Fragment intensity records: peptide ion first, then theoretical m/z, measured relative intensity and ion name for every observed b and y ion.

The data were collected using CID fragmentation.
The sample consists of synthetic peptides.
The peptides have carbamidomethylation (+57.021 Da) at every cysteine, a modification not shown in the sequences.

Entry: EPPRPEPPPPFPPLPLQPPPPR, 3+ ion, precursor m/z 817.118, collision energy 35
<pre>
272.172 / 0.004 (y(2))
282.169 / 0.004 (y(5)++)
289.158 / 0.003 (b(5)++)
346.198 / 0.002 (y(6)++)
369.224 / 0.007 (y(3))
450.732 / 0.006 (b(8)++)
451.266 / 0.014 (y(8)++)
466.277 / 0.008 (y(4))
480.257 / 0.004 (b(4))
499.259 / 0.010 (b(9)++)
556.335 / 0.018 (y(10)++)
563.330 / 0.097 (y(5))
577.309 / 0.013 (b(5))
604.861 / 1.000 (y(11)++)
621.319 / 0.076 (b(11)++)
669.846 / 0.064 (b(12)++)
678.395 / 0.016 (y(12)++)
706.352 / 0.026 (b(6))
718.372 / 0.037 (b(13)++)
774.914 / 0.077 (b(14)++)
775.448 / 0.070 (y(14)++)
804.473 / 0.022 (y(7))
823.440 / 0.004 (b(15)++)
879.983 / 0.007 (b(16)++)
901.525 / 0.108 (y(8))
944.012 / 0.131 (b(17)++)
985.549 / 0.028 (y(18)++)
992.538 / 0.018 (b(18)++)
997.510 / 0.008 (b(9))
1014.609 / 0.017 (y(9))
1063.599 / 0.010 (y(19)++)
1111.662 / 0.093 (y(10))
1112.125 / 0.093 (y(20)++)
1138.117 / 0.011 (b(21)++)
1160.652 / 0.004 (y(21)++)
1208.715 / 0.077 (y(11))
1241.631 / 0.251 (b(11))
1338.684 / 0.002 (b(12))
1355.783 / 0.009 (y(12))
1435.737 / 0.004 (b(13))
1452.836 / 0.012 (y(13))
1548.821 / 0.010 (b(14))
1549.889 / 0.003 (y(14))
</pre>

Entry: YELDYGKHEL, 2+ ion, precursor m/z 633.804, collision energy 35
<pre>
261.145 / 0.030 (y(2))
292.164 / 0.010 (y(5)++)
293.113 / 0.667 (b(2))
373.695 / 0.090 (y(6)++)
398.203 / 0.204 (y(3))
406.197 / 0.091 (b(3))
431.209 / 0.066 (y(7)++)
435.206 / 0.003 (b(7)++)
487.751 / 0.628 (y(8)++)
503.735 / 0.087 (b(8)++)
521.224 / 0.254 (b(4))
526.298 / 0.046 (y(4))
552.272 / 0.099 (y(9)++)
568.256 / 1.000 (b(9)++)
583.320 / 0.338 (y(5))
684.288 / 0.056 (b(5))
741.309 / 0.032 (b(6))
746.383 / 0.550 (y(6))
861.410 / 0.442 (y(7))
869.404 / 0.047 (b(7))
974.494 / 0.553 (y(8))
1006.463 / 0.030 (b(8))
1103.537 / 0.031 (y(9))
1135.505 / 0.009 (b(9))
</pre>

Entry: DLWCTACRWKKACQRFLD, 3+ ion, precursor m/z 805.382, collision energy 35
<pre>
229.118 / 0.007 (b(2))
247.129 / 0.004 (y(2))
394.197 / 0.006 (y(3))
415.198 / 0.074 (b(3))
455.216 / 0.006 (y(7)++)
519.263 / 0.155 (y(8)++)
532.226 / 0.016 (b(8)++)
550.298 / 0.039 (y(4))
575.228 / 0.081 (b(4))
583.311 / 0.041 (y(9)++)
625.266 / 0.046 (b(9)++)
676.276 / 0.098 (b(5))
676.351 / 0.098 (y(10)++)
678.357 / 0.059 (y(5))
689.313 / 0.037 (b(10)++)
747.313 / 0.076 (b(6))
753.361 / 0.279 (b(11)++)
754.401 / 0.205 (y(11)++)
788.879 / 0.143 (b(12)++)
834.417 / 0.129 (y(12)++)
838.388 / 0.176 (y(6))
868.895 / 0.122 (b(13)++)
869.935 / 0.308 (y(13)++)
907.344 / 0.015 (b(7))
909.425 / 0.549 (y(7))
920.459 / 0.572 (y(14)++)
932.924 / 0.029 (b(14)++)
1000.474 / 1.000 (y(15)++)
1010.974 / 0.051 (b(15)++)
1037.520 / 0.403 (y(8))
1063.445 / 0.117 (b(8))
1084.509 / 0.107 (b(16)++)
1093.514 / 0.483 (y(16)++)
1165.615 / 0.043 (y(9))
1249.524 / 0.090 (b(9))
1351.694 / 0.008 (y(10))
1377.619 / 0.097 (b(10))
1505.714 / 0.004 (b(11))
</pre>

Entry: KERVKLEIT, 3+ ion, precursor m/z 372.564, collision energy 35
<pre>
120.066 / 0.195 (y(1))
207.627 / 0.004 (b(3)++)
233.150 / 0.017 (y(2))
257.161 / 0.001 (b(4)++)
258.145 / 0.002 (b(2))
321.208 / 0.012 (b(5)++)
351.723 / 0.101 (y(6)++)
362.192 / 0.002 (y(3))
377.750 / 0.008 (b(6)++)
414.246 / 0.003 (b(3))
429.774 / 0.004 (y(7)++)
442.272 / 0.072 (b(7)++)
475.276 / 0.010 (y(4))
494.295 / 0.058 (y(8)++)
498.814 / 1.000 (b(8)++)
513.314 / 0.004 (b(4))
603.371 / 0.001 (y(5))
641.409 / 0.002 (b(5))
702.440 / 0.001 (y(6))
754.493 / 0.005 (b(6))
883.536 / 0.001 (b(7))
</pre>

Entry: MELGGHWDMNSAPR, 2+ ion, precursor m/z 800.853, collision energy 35
<pre>
261.090 / 0.025 (b(2))
272.172 / 0.076 (y(2))
343.209 / 0.035 (y(3))
374.174 / 0.024 (b(3))
430.241 / 0.081 (y(4))
431.196 / 0.010 (b(4))
488.217 / 0.009 (b(5))
544.284 / 0.116 (y(5))
557.248 / 0.186 (y(9)++)
585.759 / 0.099 (y(10)++)
586.237 / 0.099 (b(10)++)
614.270 / 0.251 (y(11)++)
625.276 / 0.280 (b(6))
665.271 / 0.006 (b(12)++)
670.812 / 1.000 (y(12)++)
675.324 / 0.375 (y(6))
713.798 / 0.005 (b(13)++)
735.333 / 0.061 (y(13)++)
790.351 / 0.420 (y(7))
811.356 / 0.111 (b(7))
926.383 / 0.203 (b(8))
976.431 / 0.826 (y(8))
1057.423 / 0.074 (b(9))
1113.489 / 0.178 (y(9))
1170.511 / 0.128 (y(10))
1171.466 / 0.070 (b(10))
1227.532 / 0.231 (y(11))
1258.498 / 0.042 (b(11))
1329.535 / 0.117 (b(12))
1340.616 / 0.069 (y(12))
1426.588 / 0.010 (b(13))
1469.659 / 0.005 (y(13))
</pre>

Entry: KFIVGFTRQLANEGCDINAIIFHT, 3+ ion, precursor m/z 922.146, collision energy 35
<pre>
257.124 / 0.006 (y(2))
259.142 / 0.006 (y(4)++)
273.176 / 0.001 (b(5)++)
276.171 / 0.030 (b(2))
351.203 / 0.004 (y(6)++)
389.255 / 0.065 (b(3))
397.234 / 0.003 (b(7)++)
404.193 / 0.115 (y(3))
408.224 / 0.004 (y(7)++)
475.285 / 0.011 (b(8)++)
488.323 / 0.146 (b(4))
517.277 / 0.172 (y(4))
522.280 / 0.005 (y(9)++)
539.314 / 0.040 (b(9)++)
545.345 / 0.049 (b(5))
595.856 / 0.050 (b(10)++)
602.295 / 0.009 (y(10)++)
630.361 / 0.097 (y(5))
630.806 / 0.097 (y(11)++)
631.374 / 0.122 (b(11)++)
688.396 / 0.088 (b(12)++)
692.413 / 0.061 (b(6))
695.327 / 0.015 (y(12)++)
701.398 / 0.085 (y(6))
752.917 / 0.435 (b(13)++)
781.428 / 0.183 (b(14)++)
787.867 / 0.043 (y(14)++)
793.461 / 0.045 (b(7))
815.441 / 0.234 (y(7))
844.409 / 0.023 (y(15)++)
861.443 / 0.192 (b(15)++)
908.438 / 0.029 (y(16)++)
928.525 / 0.169 (y(8))
949.562 / 0.061 (b(8))
975.499 / 0.380 (b(17)++)
986.489 / 0.092 (y(17)++)
1032.520 / 0.201 (b(18)++)
1037.013 / 0.171 (y(18)++)
1043.552 / 0.141 (y(9))
1068.039 / 0.549 (b(19)++)
1077.620 / 0.042 (b(9))
1110.547 / 0.255 (y(19)++)
1124.581 / 0.928 (b(20)++)
1139.058 / 1.000 (y(20)++)
1181.123 / 0.471 (b(21)++)
1188.592 / 0.773 (y(21)++)
1190.704 / 0.149 (b(10))
1203.583 / 0.085 (y(10))
1245.134 / 0.789 (y(22)++)
1254.657 / 0.966 (b(22)++)
1260.604 / 0.271 (y(11))
1261.742 / 0.281 (b(11))
1318.668 / 0.937 (y(23)++)
1323.187 / 0.007 (b(23)++)
1375.784 / 0.043 (b(12))
1389.647 / 0.053 (y(12))
1503.690 / 0.090 (y(13))
1504.827 / 0.080 (b(13))
1561.849 / 0.036 (b(14))
1574.727 / 0.051 (y(14))
1687.811 / 0.008 (y(15))
1721.879 / 0.003 (b(15))
1815.869 / 0.001 (y(16))
1836.906 / 0.005 (b(16))
1949.990 / 0.001 (b(17))
1971.971 / 0.001 (y(17))
</pre>

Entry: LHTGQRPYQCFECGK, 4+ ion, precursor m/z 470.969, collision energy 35
<pre>
147.113 / 0.006 (y(1))
182.586 / 0.004 (y(3)++)
204.134 / 0.012 (y(2))
205.113 / 0.002 (b(4)++)
231.798 / 0.001 (b(6)+++)
247.107 / 0.014 (y(4)++)
251.150 / 0.028 (b(2))
264.149 / 0.003 (b(7)+++)
269.143 / 0.007 (b(5)++)
318.503 / 0.007 (b(8)+++)
320.642 / 0.064 (y(5)++)
347.193 / 0.036 (b(6)++)
352.198 / 0.114 (b(3))
361.189 / 0.363 (b(9)+++)
364.165 / 0.168 (y(3))
400.657 / 0.120 (y(6)++)
414.533 / 0.483 (b(10)+++)
448.866 / 0.131 (y(10)+++)
463.556 / 0.068 (b(11)+++)
464.686 / 0.494 (y(7)++)
477.251 / 0.130 (b(8)++)
491.552 / 0.005 (y(11)+++)
493.208 / 0.813 (y(4))
506.570 / 0.087 (b(12)+++)
510.559 / 0.012 (y(12)+++)
537.278 / 0.005 (b(5))
541.281 / 0.460 (b(9)++)
544.242 / 0.015 (y(13)+++)
546.218 / 0.005 (y(8)++)
559.914 / 0.044 (b(13)+++)
578.921 / 0.013 (b(14)+++)
594.744 / 0.029 (y(9)++)
621.296 / 1.000 (b(10)++)
640.276 / 0.408 (y(5))
693.379 / 0.001 (b(6))
694.830 / 0.106 (b(11)++)
759.351 / 0.017 (b(12)++)
765.335 / 0.001 (y(12)++)
800.307 / 0.148 (y(6))
953.495 / 0.002 (b(8))
1081.554 / 0.001 (b(9))
</pre>

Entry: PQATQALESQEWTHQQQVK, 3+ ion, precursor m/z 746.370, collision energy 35
<pre>
226.119 / 0.046 (b(2))
246.181 / 0.010 (y(2))
251.653 / 0.003 (y(4)++)
297.156 / 0.026 (b(3))
374.240 / 0.016 (y(3))
384.212 / 0.034 (y(6)++)
398.203 / 0.015 (b(4))
434.735 / 0.014 (y(7)++)
502.298 / 0.025 (y(4))
526.262 / 0.029 (b(5))
527.775 / 0.044 (y(8)++)
592.296 / 0.030 (y(9)++)
597.299 / 0.038 (b(6))
630.357 / 0.096 (y(5))
656.326 / 0.017 (y(10)++)
699.842 / 0.114 (y(11)++)
710.383 / 0.056 (b(7))
764.363 / 0.056 (y(12)++)
767.416 / 0.065 (y(6))
804.376 / 0.021 (b(14)++)
820.905 / 0.126 (y(13)++)
839.426 / 0.024 (b(8))
856.424 / 0.158 (y(14)++)
868.405 / 0.102 (b(15)++)
868.464 / 0.102 (y(7))
920.453 / 0.120 (y(15)++)
926.458 / 0.013 (b(9))
932.435 / 0.037 (b(16)++)
970.977 / 0.342 (y(16)++)
996.464 / 0.057 (b(17)++)
1006.495 / 1.000 (y(17)++)
1045.998 / 0.055 (b(18)++)
1054.516 / 0.080 (b(10))
1054.543 / 0.080 (y(8))
1070.525 / 0.097 (y(18)++)
1183.559 / 0.059 (b(11))
1183.585 / 0.059 (y(9))
1311.644 / 0.009 (y(10))
1369.638 / 0.004 (b(12))
1398.676 / 0.021 (y(11))
1470.686 / 0.009 (b(13))
1527.719 / 0.009 (y(12))
1640.803 / 0.004 (y(13))
1711.840 / 0.001 (y(14))
1735.803 / 0.001 (b(15))
</pre>

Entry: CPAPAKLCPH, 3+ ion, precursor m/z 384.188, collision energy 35
<pre>
156.077 / 0.076 (y(1))
207.084 / 0.020 (y(3)++)
253.130 / 0.111 (y(2))
258.091 / 0.047 (b(2))
263.626 / 0.175 (y(4)++)
313.160 / 0.020 (b(6)++)
327.673 / 0.065 (y(5)++)
329.128 / 0.117 (b(3))
363.192 / 0.156 (y(6)++)
369.702 / 0.049 (b(7)++)
411.718 / 1.000 (y(7)++)
413.160 / 0.171 (y(3))
426.181 / 0.014 (b(4))
447.237 / 0.930 (y(8)++)
449.717 / 0.024 (b(8)++)
495.763 / 0.559 (y(9)++)
497.218 / 0.151 (b(5))
498.244 / 0.057 (b(9)++)
526.244 / 0.153 (y(4))
625.313 / 0.047 (b(6))
654.339 / 0.021 (y(5))
725.376 / 0.009 (y(6))
738.397 / 0.006 (b(7))
822.429 / 0.026 (y(7))
893.466 / 0.001 (y(8))
898.427 / 0.001 (b(8))
</pre>

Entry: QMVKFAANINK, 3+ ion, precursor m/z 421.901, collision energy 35
<pre>
131.081 / 0.005 (y(2)++)
147.113 / 0.070 (y(1))
244.645 / 0.138 (y(4)++)
260.106 / 0.364 (b(2))
261.156 / 0.157 (y(2))
280.164 / 0.137 (y(5)++)
315.682 / 0.055 (y(6)++)
317.673 / 0.062 (b(5)++)
353.191 / 0.052 (b(6)++)
359.175 / 0.075 (b(3))
374.240 / 0.222 (y(3))
388.710 / 0.041 (b(7)++)
389.216 / 0.437 (y(7)++)
453.264 / 0.984 (y(8)++)
487.270 / 0.038 (b(4))
488.283 / 0.594 (y(4))
502.273 / 0.040 (b(9)++)
502.798 / 0.930 (y(9)++)
559.295 / 1.000 (b(10)++)
559.320 / 1.000 (y(5))
568.318 / 0.236 (y(10)++)
630.357 / 0.098 (y(6))
634.338 / 0.003 (b(5))
705.375 / 0.012 (b(6))
776.412 / 0.008 (b(7))
777.425 / 0.030 (y(7))
</pre>